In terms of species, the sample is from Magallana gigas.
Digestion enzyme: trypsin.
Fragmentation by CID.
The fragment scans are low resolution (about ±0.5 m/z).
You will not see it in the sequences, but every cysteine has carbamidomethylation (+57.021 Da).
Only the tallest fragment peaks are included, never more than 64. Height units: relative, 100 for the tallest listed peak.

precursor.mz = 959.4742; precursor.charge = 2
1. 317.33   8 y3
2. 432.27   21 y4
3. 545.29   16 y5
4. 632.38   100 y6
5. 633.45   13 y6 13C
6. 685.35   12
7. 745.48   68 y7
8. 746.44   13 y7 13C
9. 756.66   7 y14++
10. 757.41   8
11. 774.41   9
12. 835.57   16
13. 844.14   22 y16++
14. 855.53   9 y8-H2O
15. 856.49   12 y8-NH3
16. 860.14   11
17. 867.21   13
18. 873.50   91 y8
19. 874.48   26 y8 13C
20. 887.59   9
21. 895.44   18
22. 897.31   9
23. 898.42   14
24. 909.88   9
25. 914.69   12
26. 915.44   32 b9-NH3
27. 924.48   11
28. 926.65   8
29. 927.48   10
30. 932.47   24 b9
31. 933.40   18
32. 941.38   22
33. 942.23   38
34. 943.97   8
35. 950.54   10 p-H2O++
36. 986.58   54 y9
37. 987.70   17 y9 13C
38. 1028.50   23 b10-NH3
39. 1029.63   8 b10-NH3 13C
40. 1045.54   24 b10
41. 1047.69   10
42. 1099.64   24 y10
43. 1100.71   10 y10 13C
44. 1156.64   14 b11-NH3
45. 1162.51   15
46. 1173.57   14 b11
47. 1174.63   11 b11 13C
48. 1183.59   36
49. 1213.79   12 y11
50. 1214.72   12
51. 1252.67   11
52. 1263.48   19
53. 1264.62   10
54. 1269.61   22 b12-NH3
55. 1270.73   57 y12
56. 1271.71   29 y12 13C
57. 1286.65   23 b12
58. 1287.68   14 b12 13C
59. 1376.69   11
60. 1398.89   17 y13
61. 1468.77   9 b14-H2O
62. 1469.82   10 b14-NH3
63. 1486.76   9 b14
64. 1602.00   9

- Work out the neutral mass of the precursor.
  Multiplying (m/z − 1.00728) by 2 gives a neutral mass of 1916.934 Da.

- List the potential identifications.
  ACSSNQGNLLQLSIDAAR
Confidence: 0.99

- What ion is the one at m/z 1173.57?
  Ion: b11. m/z: 1173.57. Corresponds to the first 11 residues (ACSSNQGNLLQ), charge 1+.

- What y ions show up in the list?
  y3, y4, y5, y6, y7, y8, y9, y10, y11, y12, y13, y14 and y16.